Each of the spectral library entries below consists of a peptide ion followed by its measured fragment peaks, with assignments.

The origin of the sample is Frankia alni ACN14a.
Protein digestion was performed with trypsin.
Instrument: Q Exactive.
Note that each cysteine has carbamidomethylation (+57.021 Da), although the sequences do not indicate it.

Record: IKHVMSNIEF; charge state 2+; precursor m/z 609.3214
84.045   13 = imm E-H2O
84.081   8 = imm K-NH3
86.097   100 = imm L/I
101.072   7
102.056   27 = imm E
104.053   10 = imm M
110.072   24 = imm H
120.081   42 = imm F
129.103   25
166.086   61 = y(1)
175.119   14
199.180   10
200.140   6
202.082   11 = internal SN
215.139   6 = internal IE-CO
231.112   20
237.135   11 = internal HV
239.096   11
242.187   7 = b(2)
243.134   10 = internal IE
277.119   69 = y(2)-H2O
295.132   6 = y(2)
299.062   8
355.070   43
393.225   9
397.207   7 = b(7)-NH3++
405.718   11 = b(7)++
439.751   11
448.264   27
462.261   10 = b(8)++
478.316   9 = b(4)
487.300   7
569.252   6
616.342   8
682.335   7
792.421   6 = b(7)-H2O
793.400   9 = b(7)-NH3
810.431   26 = b(7)
818.439   7
923.513   16 = b(8)
Posterior probability: 99%

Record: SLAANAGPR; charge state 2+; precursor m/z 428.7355
60.045   1 = a(1)
70.066   2 = imm P
72.081   1
73.048   3
86.097   14 = imm L/I
87.056   4 = imm N
91.058   4
98.985   3
110.072   1
112.087   1 = imm R-NH3
115.088   3 = internal AA-CO
128.108   1
129.103   2
143.082   3 = internal AA
149.045   3
157.133   1 = internal LA-CO
167.056   5
173.129   100 = a(2)
175.119   3 = y(1)
185.129   1 = internal LA
201.124   31 = b(2)
208.954   2
225.043   1
255.146   4 = y(2)-NH3
257.125   1 = internal AAN
272.160   7 = b(3)
288.202   2
312.168   3 = y(3)-NH3
329.193   7 = y(3)
341.018   4
359.029   29
383.205   1 = y(4)-NH3
400.231   6 = y(4)
497.249   2 = y(5)-NH3
514.273   12 = y(5)
568.289   1 = y(6)-NH3
585.311   16
639.323   1 = y(7)-NH3
656.348   36 = y(7)
Posterior probability: 99%

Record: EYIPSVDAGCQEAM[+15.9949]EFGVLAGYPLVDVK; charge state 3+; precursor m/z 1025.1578
211.144   12 = internal IP
246.181   18 = y(2)
265.119   39 = a(2)
266.150   7
275.103   14 = b(2)-H2O
277.086   9 = internal M[+15.9949]E
293.113   86 = b(2)
310.213   9 = internal PLV
361.209   26 = y(3)
399.188   28 = internal PSVD
406.198   23 = b(3)
425.240   39 = internal PLVD
460.281   15 = y(4)
470.226   10 = internal PSVDA
524.310   11 = internal PLVDV
557.295   15
670.414   87 = y(6)
671.434   19
689.354   10 = b(6)
833.481   24 = y(7)
875.419   8 = b(8)
890.500   100 = y(8)
944.360   15
961.538   68 = y(9)
986.552   13
1015.415   13
1074.624   56 = y(10)
1162.449   10
1173.688   9 = y(11)
1186.664   11
1230.711   27 = y(12)
1257.688   10
1291.492   26
1377.779   8 = y(13)
1404.759   13
1420.584   10
1495.585   16
1567.641   8 = b(14)
1594.656   9
1604.870   9
Posterior probability: 99%

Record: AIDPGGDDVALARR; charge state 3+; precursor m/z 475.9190
110.072   5
120.081   5
129.103   6
143.118   5
155.081   5 = internal PG
157.134   70 = a(2)
171.149   43
175.119   29 = y(1)
185.129   25 = b(2)
187.145   6
199.144   26
201.123   5 = internal ID-CO
215.140   6
220.634   7
229.118   10 = internal ID
274.188   21
288.204   6
300.155   6 = b(3)
328.187   14
343.229   11 = y(6)++
376.204   14 = y(11)+++
400.741   13 = y(7)++
404.732   6
440.262   35
442.156   5 = internal PGGDD
486.766   5 = y(9)++
498.341   6
511.299   26
515.275   20 = y(10)++
534.292   8
554.801   5 = y(11)-H2O++
555.292   9 = y(11)-NH3++
563.802   100 = y(11)++
609.372   6
615.356   7
620.335   10
621.324   11
624.384   21
685.448   5 = y(6)
753.426   48
Posterior probability: 99%

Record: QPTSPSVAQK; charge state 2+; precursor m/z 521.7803
73.048   9
86.097   16
91.058   17
129.103   23 = y(1)-H2O
130.087   8 = y(1)-NH3
143.082   11
147.113   21 = y(1)
149.045   22
161.092   16
167.056   49
168.056   13
169.052   15
175.119   11
181.098   11
199.181   15
208.108   15 = b(2)-H2O
209.092   20 = b(2)-NH3
223.063   16
239.095   9
258.146   11 = y(2)-NH3
281.051   10
283.049   9
299.062   76
301.060   100
315.184   15 = y(6)++
344.978   8
345.975   8
346.209   14 = y(3)
346.974   27
361.028   19
415.036   9
417.035   22
418.996   21
512.775   48 = precursor-H2O++
629.363   45 = y(6)
679.344   9 = b(7)-H2O
716.398   8 = y(7)
750.385   11 = b(8)-H2O
816.430   17
817.442   17 = y(8)
Posterior probability: 99%

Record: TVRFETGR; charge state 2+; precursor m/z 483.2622
70.066   16
72.081   9 = imm V
74.061   5 = a(1)
84.081   14
86.097   22
110.072   5
112.087   10 = imm R-NH3
115.087   7
120.081   28 = imm F
129.102   11
147.112   2
158.092   11 = y(1)-NH3
173.129   15 = a(2)
175.119   25 = y(1)
185.165   6
201.123   6 = b(2)
215.114   4 = y(2)-NH3
216.070   2
232.140   5 = y(2)
294.682   36
333.188   12 = y(3)
343.683   2
352.196   100
357.228   2 = b(3)
409.712   2
432.258   10
443.730   5
461.248   26
462.235   5 = y(4)
474.247   4
474.737   9
594.269   2
609.296   8 = y(5)
633.332   6 = b(5)
686.357   5
748.373   8 = y(6)-NH3
751.407   3
791.392   4 = b(7)
801.381   2
809.400   5
Posterior probability: 99%